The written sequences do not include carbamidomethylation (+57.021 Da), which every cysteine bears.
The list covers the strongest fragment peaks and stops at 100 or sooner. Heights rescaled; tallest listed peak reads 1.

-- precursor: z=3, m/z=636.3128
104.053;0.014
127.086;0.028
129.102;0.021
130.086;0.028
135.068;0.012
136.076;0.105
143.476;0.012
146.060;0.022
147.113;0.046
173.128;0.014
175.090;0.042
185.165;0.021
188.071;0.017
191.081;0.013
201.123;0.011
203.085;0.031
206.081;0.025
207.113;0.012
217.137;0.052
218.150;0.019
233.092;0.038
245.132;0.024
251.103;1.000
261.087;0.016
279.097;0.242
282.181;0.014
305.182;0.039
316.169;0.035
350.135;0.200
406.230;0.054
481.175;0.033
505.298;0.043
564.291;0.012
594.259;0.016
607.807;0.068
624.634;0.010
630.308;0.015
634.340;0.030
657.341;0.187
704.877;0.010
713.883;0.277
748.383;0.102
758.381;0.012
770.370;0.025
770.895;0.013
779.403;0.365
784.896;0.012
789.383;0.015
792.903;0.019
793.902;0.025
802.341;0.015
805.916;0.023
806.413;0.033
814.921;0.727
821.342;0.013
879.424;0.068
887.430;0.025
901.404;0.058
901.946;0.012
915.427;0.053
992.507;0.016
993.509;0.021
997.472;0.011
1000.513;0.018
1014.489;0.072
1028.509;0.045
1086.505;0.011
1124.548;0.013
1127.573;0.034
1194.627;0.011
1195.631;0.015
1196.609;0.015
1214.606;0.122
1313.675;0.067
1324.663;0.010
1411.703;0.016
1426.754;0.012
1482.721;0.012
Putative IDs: not identified
Neutral mass: 1905.917 Da

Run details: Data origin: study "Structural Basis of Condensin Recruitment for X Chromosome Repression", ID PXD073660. The sample was sourced from Caenorhabditis elegans. Sample conditions: treatment: BS3 cross-linking; dose: 0.5 mM BS3; extract: in-gel trypsin digest of cross-linked bands. Digestion: trypsin. Spectrometer: Orbitrap Ascend.